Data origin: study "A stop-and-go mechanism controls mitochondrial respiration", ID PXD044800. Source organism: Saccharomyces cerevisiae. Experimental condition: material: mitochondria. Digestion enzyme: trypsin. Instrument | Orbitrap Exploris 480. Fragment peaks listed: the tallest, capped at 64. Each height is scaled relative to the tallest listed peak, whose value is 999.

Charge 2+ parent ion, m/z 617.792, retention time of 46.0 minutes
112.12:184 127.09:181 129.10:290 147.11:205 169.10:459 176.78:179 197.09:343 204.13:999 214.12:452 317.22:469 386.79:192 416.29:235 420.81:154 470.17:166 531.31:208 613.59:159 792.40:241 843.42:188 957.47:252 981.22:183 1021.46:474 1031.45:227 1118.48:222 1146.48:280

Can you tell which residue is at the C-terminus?
K = lysine.

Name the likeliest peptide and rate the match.
VNNDM[Oxidation]NDVLGK
Certainty: high

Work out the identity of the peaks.
129.10: y1-H2O+, 147.11: y1+, 197.09: b2-NH3+, 204.13: y2+, 214.12: b2+, 317.22: y3+, 416.29: y4+, 531.31: y5+, 792.40: y7+, 843.42: y8-CH4SO+, 957.47: y9-CH4SO+, 1021.46: y9+, 1031.45: b9+, 1118.48: y10-NH3+

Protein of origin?
Manganese resistance protein MNR2 (MNR2, P35724), residues 900 to 910.